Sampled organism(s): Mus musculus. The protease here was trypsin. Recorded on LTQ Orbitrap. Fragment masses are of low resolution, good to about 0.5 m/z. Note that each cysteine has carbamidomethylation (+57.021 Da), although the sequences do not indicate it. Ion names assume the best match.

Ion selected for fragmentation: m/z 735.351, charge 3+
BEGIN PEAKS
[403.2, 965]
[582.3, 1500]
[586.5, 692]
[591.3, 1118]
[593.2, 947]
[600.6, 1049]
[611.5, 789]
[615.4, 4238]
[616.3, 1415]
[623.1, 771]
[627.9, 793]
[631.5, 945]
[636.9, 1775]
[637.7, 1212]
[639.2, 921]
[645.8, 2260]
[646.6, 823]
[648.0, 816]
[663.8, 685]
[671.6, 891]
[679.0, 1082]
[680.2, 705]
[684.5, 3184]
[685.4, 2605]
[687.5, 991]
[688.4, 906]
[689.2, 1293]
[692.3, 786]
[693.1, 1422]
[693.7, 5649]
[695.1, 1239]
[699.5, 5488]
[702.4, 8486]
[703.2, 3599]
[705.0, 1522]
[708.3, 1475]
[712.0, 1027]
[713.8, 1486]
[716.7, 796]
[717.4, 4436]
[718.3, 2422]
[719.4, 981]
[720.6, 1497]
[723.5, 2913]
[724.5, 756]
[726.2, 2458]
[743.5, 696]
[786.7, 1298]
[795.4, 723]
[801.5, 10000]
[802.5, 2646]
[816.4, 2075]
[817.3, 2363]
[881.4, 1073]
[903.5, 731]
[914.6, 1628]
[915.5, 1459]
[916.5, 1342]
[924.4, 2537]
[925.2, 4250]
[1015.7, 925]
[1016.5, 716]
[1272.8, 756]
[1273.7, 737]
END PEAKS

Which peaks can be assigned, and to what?
y5 at 403.2 | y7 at 615.4 | y7 isotope at 616.3 | y8 at 702.4 | y8 isotope at 703.2 | y14++ at 723.5 | b13++ at 795.4 | y9 at 801.5 | y9 isotope at 802.5 | y15++ at 816.4 | y16++ at 881.4 | y10 at 914.6 | y17++ at 924.4 | y11 at 1015.7 | y11 isotope at 1016.5

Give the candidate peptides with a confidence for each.
ENISEWRNCTIVSPDAGGAK (very high)

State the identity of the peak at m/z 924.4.
Peak m/z 924.4 -> y17++: the last 17 residues (SEWRNCTIVSPDAGGAK), charge 2+.

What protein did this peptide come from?
Ribose-phosphate pyrophosphokinase 1 (Prps1, Q9D7G0), residues 157 to 176 (shared; other genes: 1).

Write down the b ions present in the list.
b13.